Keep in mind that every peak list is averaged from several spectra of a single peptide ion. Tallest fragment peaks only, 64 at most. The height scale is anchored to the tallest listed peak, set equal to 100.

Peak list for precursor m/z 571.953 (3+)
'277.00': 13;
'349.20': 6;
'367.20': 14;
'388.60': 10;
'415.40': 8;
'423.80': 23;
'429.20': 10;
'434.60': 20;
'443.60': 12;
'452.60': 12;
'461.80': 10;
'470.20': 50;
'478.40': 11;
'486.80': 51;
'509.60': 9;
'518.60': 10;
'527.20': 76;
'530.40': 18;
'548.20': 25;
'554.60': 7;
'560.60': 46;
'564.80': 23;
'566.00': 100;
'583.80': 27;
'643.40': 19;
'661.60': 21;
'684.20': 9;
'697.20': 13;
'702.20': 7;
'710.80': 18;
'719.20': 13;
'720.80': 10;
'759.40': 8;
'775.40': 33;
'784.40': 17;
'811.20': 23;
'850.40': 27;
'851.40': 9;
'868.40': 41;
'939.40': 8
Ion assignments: b2 277.00 | y3 367.20 | b8^2 423.80 | y8^2 434.60 | b9^2 452.60 | y9^2 470.20 | b10^2 509.60 | y10^2 527.20 | b5 548.20 | y11^2 583.80 | b6-18 643.40 | y13^2 684.20 | y6 697.20 | y14^2 719.20 | b7 775.40 | b15^2 784.40 | y7 811.20 | y8 868.40 | y9 939.40
Candidate sequences:
1. IYATVLNAGNNTDGYK: 99%
PTMs: none
Elemental formula: C75H116N20O26
Calculated monoisotopic mass: 1712.8370 Da

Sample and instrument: Organism(s): Danio rerio. Fragmented by CID. Fragments were measured at unit resolution, so match them within 0.5 m/z.